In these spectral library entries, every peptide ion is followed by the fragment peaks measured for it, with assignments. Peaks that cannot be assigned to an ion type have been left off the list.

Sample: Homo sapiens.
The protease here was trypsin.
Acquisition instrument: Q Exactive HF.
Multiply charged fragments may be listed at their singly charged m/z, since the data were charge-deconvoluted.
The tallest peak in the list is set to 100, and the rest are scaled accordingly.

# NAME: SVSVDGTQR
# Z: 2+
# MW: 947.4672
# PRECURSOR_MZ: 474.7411
158.092 / 2 = y1-NH3
159.113 / 100 = a2
175.119 / 8 = y1
187.108 / 24 = b2
230.114 / 2 = internal TQ
256.129 / 11 = b3-H2O
274.141 / 4 = b3
286.149 / 4 = y2-NH3
302.134 / 2 = internal SVD
303.177 / 1 = y2
443.235 / 2 = y4-H2O
444.219 / 1 = y4-NH3
461.247 / 40 = y4
558.264 / 1 = y5-H2O
559.252 / 3 = y5-NH3
576.273 / 34 = y5
675.343 / 11 = y6
744.366 / 2 = y7-H2O
745.351 / 3 = y7-NH3
762.374 / 80 = y7
Match confidence: 99%